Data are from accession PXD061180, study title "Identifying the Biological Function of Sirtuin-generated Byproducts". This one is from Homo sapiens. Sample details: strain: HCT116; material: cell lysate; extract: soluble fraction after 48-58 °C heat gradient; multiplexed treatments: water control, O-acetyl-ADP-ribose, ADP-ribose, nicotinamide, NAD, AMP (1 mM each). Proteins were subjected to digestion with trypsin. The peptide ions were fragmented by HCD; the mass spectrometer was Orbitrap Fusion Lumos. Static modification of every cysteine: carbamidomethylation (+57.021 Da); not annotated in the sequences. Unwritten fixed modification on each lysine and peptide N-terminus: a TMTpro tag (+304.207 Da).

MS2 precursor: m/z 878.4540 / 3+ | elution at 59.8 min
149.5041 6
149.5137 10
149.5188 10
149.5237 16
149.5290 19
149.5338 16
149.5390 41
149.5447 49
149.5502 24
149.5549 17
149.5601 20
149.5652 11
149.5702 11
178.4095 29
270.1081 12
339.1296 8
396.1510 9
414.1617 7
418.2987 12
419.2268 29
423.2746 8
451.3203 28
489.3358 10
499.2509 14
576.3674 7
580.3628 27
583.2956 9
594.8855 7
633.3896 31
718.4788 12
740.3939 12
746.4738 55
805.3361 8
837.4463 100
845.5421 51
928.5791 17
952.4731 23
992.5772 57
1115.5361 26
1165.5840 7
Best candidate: LASGIVM(ox)PDGSGIYDPCEK
Estimated confidence: 0.99
Mods: oxidation on M7
Monoisotopic mass: 2632.3374 Da
Bonds covered: 13 of 18
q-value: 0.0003
Measured neutral mass: 2632.340 Da
Marked peaks: internal-PDG 270.1081 | internal-PDGSG 414.1617 | b1 418.2987 | y4++ 419.2268 | y1 451.3203 | b2 489.3358 | b3 576.3674 | y2 580.3628 | b4 633.3896 | a5 718.4788 | y3 740.3939 | b5 746.4738 | y4 837.4463 | b6 845.5421 | b7-CH4SO 928.5791 | y5 952.4731 | b7 992.5772 | y6 1115.5361